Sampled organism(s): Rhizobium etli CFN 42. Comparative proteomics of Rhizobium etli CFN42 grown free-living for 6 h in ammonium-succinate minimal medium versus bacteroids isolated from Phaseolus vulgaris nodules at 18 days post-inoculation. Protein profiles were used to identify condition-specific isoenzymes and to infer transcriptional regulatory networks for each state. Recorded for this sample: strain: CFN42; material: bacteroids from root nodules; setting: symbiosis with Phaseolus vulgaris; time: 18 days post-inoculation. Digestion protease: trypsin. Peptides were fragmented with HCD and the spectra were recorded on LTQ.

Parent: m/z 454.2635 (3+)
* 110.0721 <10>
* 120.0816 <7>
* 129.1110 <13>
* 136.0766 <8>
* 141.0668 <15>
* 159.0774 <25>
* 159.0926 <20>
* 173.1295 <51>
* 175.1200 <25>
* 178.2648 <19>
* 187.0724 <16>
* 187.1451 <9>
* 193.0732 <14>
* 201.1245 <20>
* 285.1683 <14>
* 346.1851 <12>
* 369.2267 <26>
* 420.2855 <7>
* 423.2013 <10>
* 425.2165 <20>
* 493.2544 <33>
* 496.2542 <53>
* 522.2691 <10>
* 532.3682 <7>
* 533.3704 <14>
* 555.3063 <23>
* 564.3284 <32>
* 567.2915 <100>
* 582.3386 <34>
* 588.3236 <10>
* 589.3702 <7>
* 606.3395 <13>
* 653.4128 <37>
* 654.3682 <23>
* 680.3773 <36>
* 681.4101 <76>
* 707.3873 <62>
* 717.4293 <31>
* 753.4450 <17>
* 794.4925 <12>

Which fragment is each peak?
* 136.0766 = imm(Y)
* 141.0668 = internal AS-H2O
* 159.0774 = internal AS
* 173.1295 = internal LS-CO
* 175.1200 = y1
* 201.1245 = internal LS
* 285.1683 = b2
* 425.2165 = y3
* 496.2542 = y4
* 564.3284 = b5-H2O
* 567.2915 = y5
* 582.3386 = b5
* 653.4128 = a6
* 680.3773 = y6
* 681.4101 = b6
* 794.4925 = b7

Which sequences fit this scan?
RQPLSVIAASYR
Reliability: 0.99

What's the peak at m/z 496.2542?
At m/z 496.2542 the ion is y4, which denotes the last 4 residues (ASYR), charge 1+.

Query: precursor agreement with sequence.
Theoretical m/z 454.2614; mass error +4.7 ppm.

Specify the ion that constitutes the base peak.
m/z: 567.2915 | Ion: y5 | Description: the last 5 residues (AASYR), charge 1+